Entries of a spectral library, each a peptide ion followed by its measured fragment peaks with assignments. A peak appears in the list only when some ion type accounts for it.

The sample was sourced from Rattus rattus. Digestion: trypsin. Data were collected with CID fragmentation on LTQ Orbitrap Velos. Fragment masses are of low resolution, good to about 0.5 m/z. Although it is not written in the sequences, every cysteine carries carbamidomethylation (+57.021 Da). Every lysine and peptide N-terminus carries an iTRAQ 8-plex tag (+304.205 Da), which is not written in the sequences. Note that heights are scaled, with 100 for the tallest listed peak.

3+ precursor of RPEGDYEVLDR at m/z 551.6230
1192.55 ... 6% (y10)
1151.63 ... 8% (b7)
966.48 ... 13% (y8)
795.46 ... 20% (y6 iso1)
794.49 ... 31% (y6)
739.79 ... 41% (b10^2)
682.43 ... 8% (b9^2)
631.34 ... 12% (y5)
625.91 ... 43% (b8^2)
576.26 ... 54% (b7^2)
511.98 ... 14% (b6^2)
502.33 ... 29% (y4)
461.34 ... 9% (b1)
430.39 ... 100% (b5^2)
403.40 ... 10% (y3)
344.43 ... 12% (b3^2)
231.17 ... 7% (b1^2)
175.12 ... 26% (y1)
Confidence in the match: 0.99

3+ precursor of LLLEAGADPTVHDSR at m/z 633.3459
1088.69 ... 21% (b8 iso1)
1087.70 ... 54% (b8)
1055.56 ... 8% (y10 iso1)
1054.54 ... 14% (y10)
972.67 ... 11% (b7)
927.50 ... 9% (y8 iso1)
926.51 ... 28% (y8)
901.65 ... 19% (b6)
845.70 ... 9% (b5 iso1)
844.66 ... 22% (b5)
819.26 ... 100% (b13^2)
812.49 ... 34% (y7 iso1)
811.48 ... 96% (y7)
793.56 ... 7% (y7-H2O)
774.55 ... 18% (b4 iso1)
773.60 ... 48% (b4)
761.69 ... 7% (b12^2)
755.61 ... 7% (b4-H2O)
714.43 ... 15% (y6)
645.48 ... 11% (b3 iso1)
644.54 ... 41% (b3)
563.52 ... 19% (y11^2)
532.37 ... 13% (b2 iso1)
531.42 ... 53% (b2)
527.87 ... 12% (y10^2)
515.23 ... 11% (y4 iso1)
514.22 ... 38% (y4)
503.47 ... 43% (a2)
463.82 ... 8% (y8^2)
418.41 ... 27% (b1)
406.42 ... 65% (y7^2)
377.28 ... 11% (y3)
262.20 ... 63% (y2)
Confidence in the match: 0.99

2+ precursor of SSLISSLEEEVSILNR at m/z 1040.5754
1689.91 ... 23% (y15 iso1)
1688.97 ... 34% (y15)
1671.05 ... 7% (y15-H2O)
1660.93 ... 9% (b13-H2O)
1602.81 ... 17% (y14 iso1)
1601.84 ... 17% (y14)
1547.80 ... 7% (b12-H2O)
1489.79 ... 25% (y13 iso1)
1488.82 ... 49% (y13)
1479.89 ... 9% (b11 iso1)
1478.78 ... 17% (b11)
1380.77 ... 10% (b10 iso1)
1379.69 ... 15% (b10)
1376.74 ... 51% (y12 iso1)
1375.71 ... 100% (y12)
1357.74 ... 13% (y12-H2O)
1289.71 ... 20% (y11 iso1)
1288.69 ... 41% (y11)
1251.72 ... 8% (b9 iso1)
1250.70 ... 13% (b9)
1202.64 ... 9% (y10 iso1)
1201.67 ... 20% (y10)
1122.76 ... 7% (b8 iso1)
1121.69 ... 21% (b8)
1089.60 ... 10% (y9 iso1)
1088.61 ... 30% (y9)
1070.57 ... 8% (y9-H2O)
974.68 ... 18% (b7-H2O)
960.61 ... 15% (y8 iso1)
959.63 ... 33% (y8)
941.61 ... 6% (y8-H2O)
879.57 ... 7% (b6)
861.57 ... 11% (b6-H2O)
831.49 ... 7% (y7 iso1)
830.57 ... 24% (y7)
792.60 ... 15% (b5)
774.54 ... 15% (b5-H2O)
706.59 ... 9% (b4 iso1)
705.50 ... 40% (b4)
701.53 ... 30% (y6)
677.46 ... 8% (a4)
602.39 ... 23% (y5)
593.37 ... 6% (b3 iso1)
592.38 ... 43% (b3)
574.34 ... 22% (b3-H2O)
564.47 ... 13% (a3)
479.36 ... 14% (b2)
461.30 ... 17% (b2-H2O)
402.35 ... 6% (y3)
392.28 ... 14% (b1)
Confidence in the match: 0.99

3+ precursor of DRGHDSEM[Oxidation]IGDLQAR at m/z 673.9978
1136.44 ... 5% (y10 iso1)
1135.54 ... 13% (y10)
919.61 ... 8% (y8)
885.55 ... 11% (b5)
800.88 ... 6% (y14^2)
772.54 ... 21% (y7)
767.56 ... 31% (b11^2)
681.54 ... 5% (b9^2)
659.46 ... 7% (y6)
624.95 ... 22% (b8^2)
602.37 ... 8% (y5)
551.34 ... 25% (b7^2)
488.31 ... 18% (y4 iso1)
487.31 ... 100% (y4)
443.32 ... 67% (b5^2)
420.29 ... 27% (b1)
Confidence in the match: 0.99

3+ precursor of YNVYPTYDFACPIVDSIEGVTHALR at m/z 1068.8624
1737.84 ... 9% (y16)
1698.82 ... 40% (b11)
1538.88 ... 16% (b10)
1506.78 ... 37% (y14 or b24-H2O^2)
1321.58 ... 23% (b8 iso1)
1320.77 ... 25% (b8)
1297.67 ... 31% (y12 iso1)
1296.68 ... 31% (y12)
1205.78 ... 13% (b7)
1198.58 ... 22% (y11 iso1)
1197.71 ... 46% (y11)
1082.69 ... 21% (y10)
995.67 ... 10% (y9)
941.63 ... 10% (b5)
883.61 ... 26% (y8 iso1)
882.62 ... 50% (y8)
845.59 ... 57% (b4 iso1)
844.54 ... 100% (b4)
816.54 ... 8% (a4)
753.52 ... 51% (y7)
682.55 ... 13% (b3 iso1)
681.50 ... 28% (b3)
597.40 ... 13% (y5)
582.26 ... 11% (b2)
496.34 ... 10% (y4)
Confidence in the match: 0.99